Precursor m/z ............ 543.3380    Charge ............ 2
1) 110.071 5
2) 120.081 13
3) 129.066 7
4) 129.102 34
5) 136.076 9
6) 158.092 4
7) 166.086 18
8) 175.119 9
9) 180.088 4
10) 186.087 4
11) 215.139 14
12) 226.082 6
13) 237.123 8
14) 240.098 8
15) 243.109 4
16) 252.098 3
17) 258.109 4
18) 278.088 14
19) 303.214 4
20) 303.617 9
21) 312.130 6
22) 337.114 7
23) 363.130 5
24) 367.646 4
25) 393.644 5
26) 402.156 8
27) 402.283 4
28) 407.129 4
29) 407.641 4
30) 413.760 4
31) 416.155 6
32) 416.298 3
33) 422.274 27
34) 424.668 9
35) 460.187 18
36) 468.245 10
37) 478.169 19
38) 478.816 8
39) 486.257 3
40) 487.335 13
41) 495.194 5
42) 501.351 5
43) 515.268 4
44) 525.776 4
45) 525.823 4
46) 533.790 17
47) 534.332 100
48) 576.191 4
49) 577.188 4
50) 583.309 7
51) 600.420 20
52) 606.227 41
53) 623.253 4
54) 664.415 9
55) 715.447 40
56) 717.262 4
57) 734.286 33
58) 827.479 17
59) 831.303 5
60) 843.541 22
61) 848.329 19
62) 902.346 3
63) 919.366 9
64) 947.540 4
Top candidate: EIKDLAIKR (99%)
Modified residues: none
Calculated monoisotopic mass: 1084.6604 Da
Error: +0.9 ppm
Organism: Homo sapiens
Observed mass: 1084.661 Da
Fragment matches: y1-NH3 158.092, y1 175.119, a2 215.139, y2 303.214, y7-NH3 2+ 413.760, y3 416.298, y7 2+ 422.274, b4-H2O 468.245, y8 2+ 478.816, b4 486.257, y4 487.335, parent-H2O 2+ 534.332, y5 600.420, y6 715.447, y7 843.541
Likely co-fragmented peptide: EQYYVRKV/2 at m/z 542.79, with b2 258.109, y3 402.283, y4 501.351, y5 664.415, y6 827.479

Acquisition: This one is from Homo sapiens. The study maps HLA class I peptides presented by primary hepatocytes isolated from liver tissue of patients with HBV infection and/or hepatocellular carcinoma, to find HBV-derived and tumour-associated antigen peptides for immunotherapy. Hepatocytes from tumour-free and tumour tissues were isolated without perfusion, HLA-I complexes were immunoprecipitated, and the eluted peptides were identified by LC-MS/MS. Recorded for this sample: extract: HLA-I bound peptides (immunoprecipitation). A protease was not used on the sample before the peptides were measured. Spectra from Orbitrap Fusion Lumos, fragmentation method HCD.